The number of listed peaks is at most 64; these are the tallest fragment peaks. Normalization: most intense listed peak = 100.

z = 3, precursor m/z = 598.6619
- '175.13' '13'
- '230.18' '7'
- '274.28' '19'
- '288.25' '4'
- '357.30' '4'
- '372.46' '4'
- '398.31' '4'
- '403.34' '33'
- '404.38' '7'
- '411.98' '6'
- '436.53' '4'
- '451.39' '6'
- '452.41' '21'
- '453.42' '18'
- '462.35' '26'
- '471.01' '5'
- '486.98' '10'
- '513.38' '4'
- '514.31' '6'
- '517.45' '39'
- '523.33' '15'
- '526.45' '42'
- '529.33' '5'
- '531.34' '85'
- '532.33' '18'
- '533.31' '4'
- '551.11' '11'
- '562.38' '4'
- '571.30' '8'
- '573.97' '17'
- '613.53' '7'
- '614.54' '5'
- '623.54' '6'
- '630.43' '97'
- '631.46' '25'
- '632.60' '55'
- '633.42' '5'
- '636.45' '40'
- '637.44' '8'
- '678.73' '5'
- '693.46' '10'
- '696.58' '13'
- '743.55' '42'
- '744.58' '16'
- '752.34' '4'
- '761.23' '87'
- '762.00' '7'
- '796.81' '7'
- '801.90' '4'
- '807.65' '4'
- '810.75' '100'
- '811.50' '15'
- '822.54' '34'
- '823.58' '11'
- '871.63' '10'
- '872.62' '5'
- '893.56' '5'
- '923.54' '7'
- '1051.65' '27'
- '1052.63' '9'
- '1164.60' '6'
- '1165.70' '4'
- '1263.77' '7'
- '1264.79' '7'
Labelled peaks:
175.13  y(1)
274.28  y(2)
372.46  y(6)²⁺
403.34  y(3)
404.38  y(3) M+1
436.53  y(7)²⁺
452.41  b(1)
462.35  b(6)²⁺
486.98  y(8)²⁺
513.38  y(4)-H2O
514.31  y(4)-NH3
517.45  b(7)-H2O²⁺
523.33  b(2)
526.45  b(7)²⁺
531.34  y(4)
532.33  y(4) M+1
573.97  b(8)-H2O²⁺
623.54  b(9)-H2O²⁺
630.43  y(5)
631.46  y(5) M+1
632.60  b(9)²⁺
636.45  b(3) or y(11)²⁺
693.46  b(4)
696.58  b(10)²⁺
743.55  y(6)
744.58  y(6) M+1
761.23  b(11)²⁺
810.75  b(12)²⁺
822.54  b(5)
823.58  b(5) M+1
871.63  y(7)
872.62  y(7) M+1
923.54  b(6)
1051.65  b(7)
1052.63  b(7) M+1
1164.60  b(8)
1165.70  b(8) M+1
1263.77  b(9)
1264.79  b(9) M+1
Possible peptides:
- [+304.2054]-M[+15.9949]ALGETQLVQEVR | confident, 99%
Modified residues: an iTRAQ 8-plex tag on the N-terminus and oxidation on M1
Chemical formula: C69[13C]7H132N21[15N]O25S
Mass error: -1.2 ppm
Matched intensity: 86%
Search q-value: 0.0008
Measured neutral mass: 1792.964 Da

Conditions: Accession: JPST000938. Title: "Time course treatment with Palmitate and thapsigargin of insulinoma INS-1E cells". The sample was prepared from Rattus rattus. The sample: material: INS-1E insulinoma cells; strain: INS-1E. Proteolytic enzyme: trypsin. Peptides were fragmented with CID and the spectra were recorded on LTQ Orbitrap Velos. Expect fragment mass errors of up to 0.5 m/z.